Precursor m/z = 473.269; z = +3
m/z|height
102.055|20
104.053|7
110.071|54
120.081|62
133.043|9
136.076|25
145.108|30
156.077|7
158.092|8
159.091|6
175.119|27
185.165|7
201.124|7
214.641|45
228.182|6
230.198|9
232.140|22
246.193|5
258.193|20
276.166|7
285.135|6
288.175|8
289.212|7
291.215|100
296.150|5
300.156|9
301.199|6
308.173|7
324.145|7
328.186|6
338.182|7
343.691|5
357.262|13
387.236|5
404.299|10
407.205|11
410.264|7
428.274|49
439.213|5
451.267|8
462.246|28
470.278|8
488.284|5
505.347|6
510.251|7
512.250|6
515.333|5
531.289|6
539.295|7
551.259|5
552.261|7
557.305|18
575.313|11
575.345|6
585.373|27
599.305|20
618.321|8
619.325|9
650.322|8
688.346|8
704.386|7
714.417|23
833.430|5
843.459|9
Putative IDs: {"(itraq4)-LVDIEEFHK(itraq4)": "99%"}
Mods: an iTRAQ 4-plex tag on the N-terminus and an iTRAQ 4-plex tag on K9 | Share of listed intensity explained: 56% | Source protein: Dynein axonemal heavy chain 7 (Dnah7c, A0A087WR13) | Organism: Mus musculus | Order not fixed by the main ion series: D3-I4
Fragment annotation: 102.055 [imm E], 110.071 [imm H], 120.081 [imm F], 145.108 [whole tag], 214.641 [y2²⁺], 230.198 [a1], 258.193 [b1], 285.135 [internal FH], 288.175 [y3²⁺], 291.215 [y1], 328.186 [internal VDI], 343.691 [y4-H2O²⁺], 357.262 [b2], 410.264 [y2-H2O], 428.274 [y2], 575.345 [y3], 585.373 [b4], 704.386 [y4], 714.417 [b5], 833.430 [y5], 843.459 [b6]

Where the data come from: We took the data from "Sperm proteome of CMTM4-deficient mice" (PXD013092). Taxonomy: Mus musculus. Sample details: material: sperm; itraq mix: Cmtm4 knockout and wild type. The protease used was trypsin. The instrument was Q Exactive.